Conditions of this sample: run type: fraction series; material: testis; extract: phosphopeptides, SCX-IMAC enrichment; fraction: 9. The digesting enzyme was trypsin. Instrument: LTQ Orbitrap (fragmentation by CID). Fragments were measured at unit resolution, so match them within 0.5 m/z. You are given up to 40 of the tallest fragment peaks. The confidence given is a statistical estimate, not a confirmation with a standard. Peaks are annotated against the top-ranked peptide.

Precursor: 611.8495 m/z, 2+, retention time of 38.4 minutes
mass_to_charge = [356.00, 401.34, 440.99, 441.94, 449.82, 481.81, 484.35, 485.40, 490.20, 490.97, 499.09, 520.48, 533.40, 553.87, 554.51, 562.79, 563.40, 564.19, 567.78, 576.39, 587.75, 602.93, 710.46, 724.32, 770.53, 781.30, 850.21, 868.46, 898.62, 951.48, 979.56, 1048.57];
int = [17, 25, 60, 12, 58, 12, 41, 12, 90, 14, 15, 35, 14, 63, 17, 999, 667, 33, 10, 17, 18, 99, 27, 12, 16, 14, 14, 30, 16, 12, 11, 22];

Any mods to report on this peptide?
Yes. Mods: phosphorylation on T7.

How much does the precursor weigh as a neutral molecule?
1221.684 Da = 2 × (m/z − 1.00728).

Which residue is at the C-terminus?
Arginine, R.

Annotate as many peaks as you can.
401.34 → y3
710.46 → y5
868.46 → y7
1048.57 → b9
484.35 → y4-H3PO4
770.53 → y7-H3PO4
898.62 → y8-H3PO4
449.82 → y8-H3PO4(2+)
490.20 → y8-H2O(2+) or y8-NH3(2+)
562.79 → prec-H3PO4(2+)
602.93 → prec-H2O(2+)
485.40 → y4-H3PO4 M+1

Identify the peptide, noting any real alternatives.
LLQSAKT[+79.9663]ILR, near certain, 98%